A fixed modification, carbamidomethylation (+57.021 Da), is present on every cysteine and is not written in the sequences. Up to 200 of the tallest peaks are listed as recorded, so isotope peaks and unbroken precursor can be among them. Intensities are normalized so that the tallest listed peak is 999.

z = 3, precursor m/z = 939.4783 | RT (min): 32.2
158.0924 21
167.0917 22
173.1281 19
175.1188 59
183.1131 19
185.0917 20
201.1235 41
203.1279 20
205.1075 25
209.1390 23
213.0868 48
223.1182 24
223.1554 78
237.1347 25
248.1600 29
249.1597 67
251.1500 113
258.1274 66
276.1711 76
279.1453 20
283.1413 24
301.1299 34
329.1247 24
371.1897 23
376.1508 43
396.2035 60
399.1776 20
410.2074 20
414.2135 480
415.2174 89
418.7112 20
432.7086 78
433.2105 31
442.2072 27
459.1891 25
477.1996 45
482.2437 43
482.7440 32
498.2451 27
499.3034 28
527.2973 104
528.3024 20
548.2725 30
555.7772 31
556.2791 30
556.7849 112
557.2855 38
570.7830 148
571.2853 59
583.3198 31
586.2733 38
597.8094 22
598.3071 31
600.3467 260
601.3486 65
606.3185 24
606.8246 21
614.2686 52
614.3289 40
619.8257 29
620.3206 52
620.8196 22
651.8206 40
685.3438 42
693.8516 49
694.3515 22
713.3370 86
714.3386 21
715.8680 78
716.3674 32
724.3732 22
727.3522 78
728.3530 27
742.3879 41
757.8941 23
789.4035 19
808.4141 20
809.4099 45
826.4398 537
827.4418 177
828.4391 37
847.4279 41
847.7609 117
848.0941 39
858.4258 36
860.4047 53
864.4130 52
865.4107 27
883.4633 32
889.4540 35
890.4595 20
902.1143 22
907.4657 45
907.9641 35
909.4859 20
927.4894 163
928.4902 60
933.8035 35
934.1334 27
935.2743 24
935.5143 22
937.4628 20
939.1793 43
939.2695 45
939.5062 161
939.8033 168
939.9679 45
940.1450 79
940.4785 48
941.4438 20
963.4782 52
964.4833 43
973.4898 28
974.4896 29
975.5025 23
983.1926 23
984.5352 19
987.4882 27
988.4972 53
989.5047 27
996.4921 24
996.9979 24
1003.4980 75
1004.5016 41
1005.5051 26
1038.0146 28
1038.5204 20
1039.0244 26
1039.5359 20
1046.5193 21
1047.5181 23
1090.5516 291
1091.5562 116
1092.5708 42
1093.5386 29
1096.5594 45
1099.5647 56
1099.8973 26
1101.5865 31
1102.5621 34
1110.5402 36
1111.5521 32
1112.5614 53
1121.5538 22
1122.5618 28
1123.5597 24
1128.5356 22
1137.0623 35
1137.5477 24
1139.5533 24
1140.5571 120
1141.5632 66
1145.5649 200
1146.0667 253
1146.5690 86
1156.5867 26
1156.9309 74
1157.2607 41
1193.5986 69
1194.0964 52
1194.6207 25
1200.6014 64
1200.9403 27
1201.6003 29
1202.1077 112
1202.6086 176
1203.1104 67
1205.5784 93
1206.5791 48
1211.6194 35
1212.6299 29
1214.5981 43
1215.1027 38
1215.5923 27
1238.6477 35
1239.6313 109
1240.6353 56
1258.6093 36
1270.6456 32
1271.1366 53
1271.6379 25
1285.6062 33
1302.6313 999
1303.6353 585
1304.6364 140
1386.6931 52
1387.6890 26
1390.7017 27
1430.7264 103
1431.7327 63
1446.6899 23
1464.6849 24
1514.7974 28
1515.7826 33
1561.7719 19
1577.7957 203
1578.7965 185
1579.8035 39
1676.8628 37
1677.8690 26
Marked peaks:
175.1188	y1+ +R
600.3467	y5+
826.4398	y7+ +PE
927.4894	y8+ +T
1090.5516	y9+ +Y
1205.5784	y10+ +D
1302.6313	y11+ +P
651.8206	y11++
1430.7264	y12+ +K
715.8680	y12++
1577.7957	y13+ +F
789.4035	y13++
1676.8628	y14+ +V
907.4657	y15++ +H
1038.0146	y17++ +FN
1145.5649	y19++ +SQ
1202.1077	y20++ +L
1270.6456	y21++ +H
847.4279	y21+++
414.2135	b3+ +LYH
527.2973	b4+ +L
614.3289	b5+ +S
742.3879	b6+ +Q
889.4540	b7+ +F
1003.4980	b8+ +N
1140.5571	b9+ +H
570.7830	b9++
1239.6313	b10+ +V
620.3206	b10++
1386.6931	b11+ +F
693.8516	b11++
1514.7974	b12+ +K
757.8941	b12++
158.0924	y1-NH3+
583.3198	y5-NH3+
809.4099	y7-NH3+
909.4859	y8-H2O+
1285.6062	y11-NH3+
1093.5386	y18-NH3++
1137.0623	y19-NH3++
1193.5986	y20-NH3++
396.2035	b3-H2O+
724.3732	b6-H2O+
685.3438	b11-NH3++
987.4882	b16-NH3++
249.1597	a2+
499.3034	a4+
975.5025	a8+
1112.5614	a9+
933.8035	p-NH3+++
173.1281	internal LS-CO
183.1131	internal LS-H2O
185.0917	internal PS
201.1235	internal LS
209.1390	internal HV-CO
213.0868	internal PD
223.1554	internal HL-CO
237.1347	internal HV
251.1500	internal HL
276.1711	internal FK
301.1299	internal YH
376.1508	internal PDY
399.1776	internal FNH
477.1996	internal PDYT
498.2451	internal FNHV
415.2174	b3+ iso1
528.3024	b4+ iso1
571.2853	b9++ iso1
601.3486	y5+ iso1
620.8196	b10++ iso1
694.3515	b11++ iso1
716.3674	y12++ iso1
827.4418	y7+ iso1
828.4391	y7+ iso2
847.7609	y21+++ iso1
848.0941	y21+++ iso2
890.4595	b7+ iso1
907.9641	y15++ iso1
928.4902	y8+ iso1
934.1334	p-NH3+++ iso1
1004.5016	b8+ iso1
1005.5051	b8+ iso2
1038.5204	y17++ iso1
1039.0244	y17++ iso2
1091.5562	y9+ iso1
1141.5632	b9+ iso1
1146.0667	y19++ iso1
1146.5690	y19++ iso2
1194.0964	y20-NH3++ iso1
1202.6086	y20++ iso1
1203.1104	y20++ iso2
1206.5791	y10+ iso1
1240.6353	b10+ iso1
1271.1366	y21++ iso1
1271.6379	y21++ iso2
1303.6353	y11+ iso1
1304.6364	y11+ iso2
1387.6890	b11+ iso1
1431.7327	y12+ iso1
1578.7965	y13+ iso1
1579.8035	y13+ iso2
1677.8690	y14+ iso1
What it could be:
- LYHLSQFNHVFKPDYTPEPSQIR | 99%
Modifications: none | Formula: C131H190N34O36 | Calculated monoisotopic mass: 2815.4082 Da | Matched intensity: 71% | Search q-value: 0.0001 | Observed mass: 2815.413 Da

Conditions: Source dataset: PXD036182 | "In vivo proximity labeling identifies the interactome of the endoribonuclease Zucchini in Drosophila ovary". The sample was obtained from Drosophila melanogaster. Sample conditions: material: ovary; genotype: transgenic Zucchini-TurboID; treatment: bait: Zucchini-TurboID; extract: streptavidin-enriched biotinylated peptides. Protease used: trypsin. Instrument: Orbitrap Eclipse; fragmentation: HCD.